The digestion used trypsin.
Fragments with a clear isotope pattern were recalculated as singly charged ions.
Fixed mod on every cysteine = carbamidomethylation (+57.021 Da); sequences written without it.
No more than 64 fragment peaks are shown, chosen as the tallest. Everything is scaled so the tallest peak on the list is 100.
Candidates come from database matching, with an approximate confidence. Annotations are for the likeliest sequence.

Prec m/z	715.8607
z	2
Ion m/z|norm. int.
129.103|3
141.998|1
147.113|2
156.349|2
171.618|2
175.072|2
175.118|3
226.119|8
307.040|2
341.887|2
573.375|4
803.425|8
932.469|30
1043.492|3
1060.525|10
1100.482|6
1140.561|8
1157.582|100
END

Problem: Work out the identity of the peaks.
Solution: y1 +R at 175.118 | y5 at 573.375 | y7 +DD at 803.425 | y8 +E at 932.469 | y9 +Q at 1060.525 | y10 +P at 1157.582 | b2 +SS at 175.072 | y9-NH3 at 1043.492 | y10-NH3 at 1140.561 | internal PQ at 226.119

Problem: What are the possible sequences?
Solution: SSVPQEDDISVVR, probability 99%

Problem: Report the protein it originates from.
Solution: Uncharacterized protein LOC113501752 (LOC113501752, A0A7E5WDI8, Trichoplusia ni), residues 1516 to 1528.

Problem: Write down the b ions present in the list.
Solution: b2.

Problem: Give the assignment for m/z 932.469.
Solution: Peak at m/z 932.469, assigned y8: the last 8 residues (EDDISVVR), charge 1+.

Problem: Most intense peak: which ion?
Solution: That's y10 at m/z 1157.582, in other words the last 10 residues (PQEDDISVVR), charge 1+.